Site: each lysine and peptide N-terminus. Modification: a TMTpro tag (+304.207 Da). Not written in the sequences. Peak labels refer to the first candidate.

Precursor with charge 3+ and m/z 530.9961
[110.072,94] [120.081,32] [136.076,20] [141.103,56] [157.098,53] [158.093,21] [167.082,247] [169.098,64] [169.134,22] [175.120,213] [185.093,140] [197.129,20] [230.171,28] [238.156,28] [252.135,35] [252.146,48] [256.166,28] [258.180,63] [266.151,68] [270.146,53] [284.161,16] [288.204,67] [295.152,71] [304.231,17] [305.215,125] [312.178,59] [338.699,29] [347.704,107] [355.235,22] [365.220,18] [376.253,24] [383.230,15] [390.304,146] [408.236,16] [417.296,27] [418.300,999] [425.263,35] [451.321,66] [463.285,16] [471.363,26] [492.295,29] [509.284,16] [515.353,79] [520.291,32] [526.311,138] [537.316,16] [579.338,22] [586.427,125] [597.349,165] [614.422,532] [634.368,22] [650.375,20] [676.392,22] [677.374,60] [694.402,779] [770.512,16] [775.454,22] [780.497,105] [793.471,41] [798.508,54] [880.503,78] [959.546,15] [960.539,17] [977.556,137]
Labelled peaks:
175.120	y1
312.178	y2
425.263	y3
526.311	y4
597.349	y5
694.402	y6
347.704	y6²⁺
793.471	y7
880.503	y8
977.556	y9
418.300	b1
515.353	b2
614.422	b3
798.508	b5
158.093	y1-NH3
295.152	y2-NH3
408.236	y3-NH3
509.284	y4-NH3
579.338	y5-H2O
676.392	y6-H2O
677.374	y6-NH3
338.699	y6-H2O²⁺
775.454	y7-H2O
959.546	y9-H2O
780.497	b5-H2O
390.304	a1
586.427	a3
770.512	a5
141.103	internal PA-CO
157.098	internal PS-CO
167.082	internal PS-H2O
169.098	internal PA
169.134	internal PV-CO
185.093	internal PS
197.129	internal PV
252.135	internal PAT-H2O
266.151	internal VPS-H2O
270.146	internal PAT
284.161	internal VPS
383.230	internal VPSV
520.291	internal PATIH
110.072	immonium H
305.215	tag ion
Proposed sequence: LPVPSVPATIHR
ID confidence: 99%
Next best: none
Modifications: only the fixed ones; Elemental formula: C67[13C]7H124N18[15N]2O18; Precursor error: +5.4 ppm; Explained intensity: 89%; Bonds covered: 11 of 11; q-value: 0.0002; Protein: Carnitine O-palmitoyltransferase 1, muscle isoform (Cpt1b, Q924X2); Precursor neutral mass: 1589.966 Da; Order taken from the database: none

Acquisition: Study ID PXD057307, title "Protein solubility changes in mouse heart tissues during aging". In terms of species, the sample is from Mus musculus. Sample conditions: material: heart tissue; fraction: 31. Cleaved with trypsin. Recorded with HCD fragmentation (instrument: Q Exactive HF).